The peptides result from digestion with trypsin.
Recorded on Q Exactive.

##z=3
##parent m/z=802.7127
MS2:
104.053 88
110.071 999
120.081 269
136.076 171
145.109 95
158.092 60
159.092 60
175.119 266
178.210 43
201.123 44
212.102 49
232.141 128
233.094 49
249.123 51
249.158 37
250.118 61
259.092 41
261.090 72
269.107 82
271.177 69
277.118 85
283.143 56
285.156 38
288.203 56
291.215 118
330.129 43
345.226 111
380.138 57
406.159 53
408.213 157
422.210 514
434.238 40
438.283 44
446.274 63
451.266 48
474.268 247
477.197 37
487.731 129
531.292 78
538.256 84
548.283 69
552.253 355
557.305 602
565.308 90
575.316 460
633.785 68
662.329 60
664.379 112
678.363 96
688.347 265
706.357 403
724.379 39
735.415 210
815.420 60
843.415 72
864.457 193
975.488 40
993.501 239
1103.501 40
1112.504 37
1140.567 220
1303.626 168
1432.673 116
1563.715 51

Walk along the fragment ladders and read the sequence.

Precursor (3+) at m/z 802.7127: neutral mass 2405.116 Da.

Take water plus a proton (19.018) as the start and read the y series from the C-terminus:
y1 175.119: +156.101 = R
y2 288.203: +113.084 = L/I
y3 451.266: +163.063 = Y
y4 565.308: +114.042 = N
y5 664.379: +99.071 = V
y6 735.415: +71.036 = A
y7 864.457: +129.042 = E
y8 993.501: +129.044 = E
y9 1140.567: +147.066 = F
y10 1303.626: +163.059 = Y
y11 1432.673: +129.047 = E
y12 1563.715: +131.042 = M
Remainder from the last y ion to MH+: 842.41 = a gap that this step does not resolve

b series, read from the N-terminus, beginning at a proton (1.007):
b1 232.141: +231.134 = S with the terminal +144.10
b2 345.226: +113.085 = L/I
b3 474.268: +129.042 = E
b4 575.316: +101.048 = T
b5 706.357: +131.041 = M
b6 843.415: +137.058 = H
b8 1103.501: +260.086 = perhaps E + M (order unknown)

Peptide: (itraq4)-SIETMHMEYFEEAVNYLR | calculated mass: 2405.115 Da. Note that the steps do not separate L from I.

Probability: 0.99
Annotation:
- imm. M, 104.053
- imm. H, 110.071
- imm. F, 120.081
- imm. Y, 136.076
- tag ion, 145.109
- y_1-NH3, 158.092
- y_1, 175.119
- b_1, 232.141
- int. TM, 233.094
- int. FE-CO, 249.123
- int. EE, 259.092
- int. ME, 261.090
- int. MH, 269.107
- y_2-NH3, 271.177
- int. FE, 277.118
- int. AVN, 285.156
- y_2, 288.203
- int. EEA, 330.129
- b_2, 345.226
- int. FEE, 406.159
- b_6++, 422.210
- y_3-NH3, 434.238
- a_3, 446.274
- y_3, 451.266
- b_3, 474.268
- int. FEEA, 477.197
- b_7++, 487.731
- y_4-NH3, 548.283
- b_8++, 552.253
- b_4-H2O, 557.305
- y_4, 565.308
- b_4, 575.316
- b_9++, 633.785
- y_5, 664.379
- a_5, 678.363
- b_5-H2O, 688.347
- b_5, 706.357
- y_6, 735.415
- a_6, 815.420
- b_6, 843.415
- y_7, 864.457
- y_8-H2O, 975.488
- y_8, 993.501
- b_8, 1103.501
- y_9, 1140.567
- y_10, 1303.626
- y_11, 1432.673
- y_12, 1563.715